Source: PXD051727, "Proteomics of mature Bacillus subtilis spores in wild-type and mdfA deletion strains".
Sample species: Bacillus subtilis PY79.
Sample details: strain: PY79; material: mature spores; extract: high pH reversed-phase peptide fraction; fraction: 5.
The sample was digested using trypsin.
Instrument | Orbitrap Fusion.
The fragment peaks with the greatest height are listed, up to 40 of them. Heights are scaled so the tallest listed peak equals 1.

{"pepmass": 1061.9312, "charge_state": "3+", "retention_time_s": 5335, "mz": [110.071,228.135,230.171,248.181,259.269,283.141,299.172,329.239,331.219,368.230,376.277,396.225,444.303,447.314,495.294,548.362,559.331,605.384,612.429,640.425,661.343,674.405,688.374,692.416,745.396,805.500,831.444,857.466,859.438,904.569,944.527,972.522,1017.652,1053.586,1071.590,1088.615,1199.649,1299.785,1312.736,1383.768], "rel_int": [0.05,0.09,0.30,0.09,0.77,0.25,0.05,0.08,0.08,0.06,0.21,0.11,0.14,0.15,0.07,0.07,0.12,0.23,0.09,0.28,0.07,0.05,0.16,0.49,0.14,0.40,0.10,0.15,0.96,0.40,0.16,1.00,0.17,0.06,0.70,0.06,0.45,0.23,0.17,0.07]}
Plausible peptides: {"(tmt)-VTEEGNLVQLANLNC(cam)PGQIVISGTAK(tmt)": 0.90}
Mods: a TMT 6/10/11-plex tag on the N-terminus, carbamidomethylation on C15 and a TMT 6/10/11-plex tag on K26; Elemental formula: C132[13C]8H237N35[15N]2O44S; Error: +10.8 ppm; Cleavages seen: 19 of 25; Protein match: Malonyl CoA-acyl carrier protein transacylase (fabD, P71019); Protein positions: 149-174; Species: Bacillus subtilis
Annotation: 376.28 y1, 447.31 y2, 548.36 y3, 605.38 y4, 692.42 y5, 805.50 y6, 904.57 y7, 1017.65 y8, 1299.79 y11, 329.24 b1, 559.33 b3, 688.37 b4, 745.40 b5, 859.44 b6, 972.52 b7, 1071.59 b8, 1199.65 b9, 1312.74 b10, 1383.77 b11, 674.41 y5-18, 1053.59 b8-18, 831.44 a6, 944.53 a7, 228.14 internal NL, 283.14 internal PGQ, 299.17 internal LAN, 396.23 internal PGQI, 495.29 internal PGQIV, 230.17 tag ion